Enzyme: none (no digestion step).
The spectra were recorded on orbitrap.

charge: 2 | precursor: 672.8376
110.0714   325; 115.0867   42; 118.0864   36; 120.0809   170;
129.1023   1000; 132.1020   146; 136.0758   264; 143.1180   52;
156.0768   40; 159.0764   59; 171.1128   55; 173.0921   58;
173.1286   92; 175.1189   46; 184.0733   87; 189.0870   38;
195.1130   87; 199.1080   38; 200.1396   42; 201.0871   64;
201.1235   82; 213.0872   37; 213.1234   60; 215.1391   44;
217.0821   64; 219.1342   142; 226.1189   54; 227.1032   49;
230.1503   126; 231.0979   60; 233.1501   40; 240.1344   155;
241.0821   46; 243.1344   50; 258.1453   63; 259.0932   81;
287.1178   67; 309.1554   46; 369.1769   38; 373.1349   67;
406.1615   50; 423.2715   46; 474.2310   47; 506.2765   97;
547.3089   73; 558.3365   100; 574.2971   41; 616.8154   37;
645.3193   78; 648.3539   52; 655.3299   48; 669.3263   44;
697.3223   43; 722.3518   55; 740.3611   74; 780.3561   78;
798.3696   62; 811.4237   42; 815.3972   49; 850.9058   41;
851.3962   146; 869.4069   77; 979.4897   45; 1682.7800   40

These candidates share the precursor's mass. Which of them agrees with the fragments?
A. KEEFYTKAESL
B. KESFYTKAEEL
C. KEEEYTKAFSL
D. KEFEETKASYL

It is A, KEEFYTKAESL.

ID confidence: 0.99
Annotated peaks:
| m/z | ion |
|---|---|
| 132.1020 | y1 |
| 219.1342 | y2 |
| 547.3089 | y5 |
| 648.3539 | y6 |
| 811.4237 | y7 |
| 258.1453 | b2 |
| 697.3223 | b5 |
| 798.3696 | b6 |
| 201.1235 | y2-H2O |
| 240.1344 | b2-H2O |
| 369.1769 | b3-H2O |
| 780.3561 | b6-H2O |
| 979.4897 | b8-H2O |
| 230.1503 | a2 |
| 669.3263 | a5 |
| 406.1615 | int EEF |
| 120.0809 | imm F |
| 136.0758 | imm Y |